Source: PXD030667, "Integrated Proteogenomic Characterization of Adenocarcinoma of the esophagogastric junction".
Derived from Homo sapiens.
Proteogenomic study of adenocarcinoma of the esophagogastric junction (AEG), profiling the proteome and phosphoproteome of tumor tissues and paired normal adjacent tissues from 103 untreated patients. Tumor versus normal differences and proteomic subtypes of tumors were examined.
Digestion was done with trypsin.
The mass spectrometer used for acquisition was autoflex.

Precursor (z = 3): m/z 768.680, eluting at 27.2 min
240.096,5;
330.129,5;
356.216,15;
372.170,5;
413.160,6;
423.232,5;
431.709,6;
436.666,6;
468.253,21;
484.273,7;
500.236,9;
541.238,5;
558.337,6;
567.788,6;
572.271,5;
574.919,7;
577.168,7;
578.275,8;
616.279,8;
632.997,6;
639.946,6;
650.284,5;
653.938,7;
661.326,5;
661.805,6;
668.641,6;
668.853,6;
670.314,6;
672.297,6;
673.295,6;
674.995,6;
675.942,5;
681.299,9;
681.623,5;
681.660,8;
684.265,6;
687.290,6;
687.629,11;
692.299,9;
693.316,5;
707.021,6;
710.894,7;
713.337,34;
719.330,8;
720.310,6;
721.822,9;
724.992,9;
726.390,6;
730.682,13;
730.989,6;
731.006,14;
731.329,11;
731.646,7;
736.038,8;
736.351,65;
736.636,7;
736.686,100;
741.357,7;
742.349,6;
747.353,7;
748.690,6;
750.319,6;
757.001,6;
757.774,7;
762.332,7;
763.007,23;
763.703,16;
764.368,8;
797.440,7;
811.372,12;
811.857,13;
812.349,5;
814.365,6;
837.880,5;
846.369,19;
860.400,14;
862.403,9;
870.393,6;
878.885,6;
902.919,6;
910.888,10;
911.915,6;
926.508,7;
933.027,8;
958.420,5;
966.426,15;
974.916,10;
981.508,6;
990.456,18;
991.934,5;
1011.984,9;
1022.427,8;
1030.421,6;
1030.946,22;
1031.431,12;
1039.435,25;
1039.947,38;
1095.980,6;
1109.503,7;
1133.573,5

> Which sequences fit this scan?
LLEQEALM[+15.9949]EQQDPKS[+79.9663]PSHK - 0.98

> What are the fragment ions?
{"y17++": 1039.435, "prec-NH3+++": 763.007, "y17-NH3++": 1030.946, "y4+": 468.253, "y14++": 846.369, "y17-H3PO4++": 990.456, "b3+": 356.216, "y16-NH3++": 966.426, "y7+": 860.400, "y18+++ isotope": 731.329, "y15++": 910.888, "y16++": 974.916, "y10++": 616.279, "prec-H3PO4+++": 736.038, "b4+": 484.273, "prec-CH4SO+++": 747.353, "b7+": 797.440, "y17-H2O++": 1030.421, "y18+++": 730.989, "y18++": 1095.980, "y10-H3PO4+": 1133.573, "y16+++": 650.284, "b16-H2O++": 958.420}